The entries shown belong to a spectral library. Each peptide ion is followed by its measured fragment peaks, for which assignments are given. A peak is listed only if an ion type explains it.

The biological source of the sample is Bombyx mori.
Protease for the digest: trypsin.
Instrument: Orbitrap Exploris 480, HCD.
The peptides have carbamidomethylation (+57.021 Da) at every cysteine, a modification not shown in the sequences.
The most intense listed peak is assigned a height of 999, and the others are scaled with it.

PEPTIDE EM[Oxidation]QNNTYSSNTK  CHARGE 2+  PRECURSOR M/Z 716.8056
198.0888 71 int(NT-H2O)
202.0838 65 int(SN)
213.0874 297 b2-CH4SO+
216.0992 103 int(NT)
230.1516 78 y2-H2O+
243.1111 165 int(QN)
248.1600 300 y2+
251.1059 56 int(YS)
259.0753 699 b2-H2O+
276.1010 198 int(M[Oxidation]Q)
277.0845 277 b2+
330.1441 59 int(NNT)
345.1809 76 y3-NH3+
362.2059 211 y3+
387.1346 236 b3-H2O+
449.2357 399 y4+
501.1781 68 b4-H2O+
536.2697 999 y5+
569.7657 111 y10-H2O++
652.2855 69 y11++
699.3433 679 y6+
782.3768 115 y7-H2O+
800.3802 468 y7+
896.4244 78 y8-H2O+
914.4253 446 y8+
1011.4536 170 y9-NH3+
1028.4668 423 y9+
1138.5170 78 y10-H2O+
1139.5066 335 y10-NH3+
1156.5344 273 y10+
Confidence: high, 99%

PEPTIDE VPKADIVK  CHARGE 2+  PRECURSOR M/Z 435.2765
129.1026 907 y1-H2O+
130.0866 169 y1-NH3+
147.1132 242 y1+
169.1339 112 a2+
197.1287 71 b2+
226.1555 370 int(PK)
246.1816 21 y2+
325.2247 26 b3+
328.7040 20 y6-NH3++
337.2175 44 y6++
385.7433 530 y7++
399.2227 82 int(ADIV)
527.3208 75 y5-H2O+
545.3307 999 y5+
596.3802 20 a6+
606.3655 18 b6-H2O+
624.3794 89 b6+
655.4163 24 y6-H2O+
673.4264 227 y6+
752.4717 19 y7-H2O+
770.4789 291 y7+
Confidence: high, 98%

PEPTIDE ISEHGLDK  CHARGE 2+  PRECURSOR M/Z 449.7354
102.0550 200 imm E
110.0715 999 imm H
129.1026 787 y1-H2O+
130.0866 453 y1-NH3+
147.1131 664 y1+
173.1288 215 a2+
183.1136 107 b2-H2O+
201.1240 130 b2+
262.1411 164 y2+
285.1564 119 y5++
286.1408 284 int(GLD)
340.6728 88 y6-H2O++
354.1389 78 int(SEH)
393.1960 333 y7++
411.1620 151 int(SEHG)
423.2005 127 int(HGLD)
432.2509 322 y4+
524.2441 183 b5+
569.3059 411 y5+
680.3389 98 y6-H2O+
698.3484 191 y6+
752.3546 79 b7+
767.3746 97 y7-H2O+
785.3807 987 y7+
Confidence: high, 99%

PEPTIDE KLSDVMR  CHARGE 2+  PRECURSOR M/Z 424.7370
101.1076 125 a1+
104.0530 80 imm M
112.0871 183 imm R-NH3
158.0927 145 y1-NH3+
175.1196 834 y1+
242.1867 54 b2+
289.1329 91 y2-NH3+
405.2295 339 y3+
416.2259 105 precursor-NH3++
520.2577 90 y4+
607.2882 999 y5+
702.3652 53 y6-H2O+
720.3722 821 y6+
Confidence: high, 99%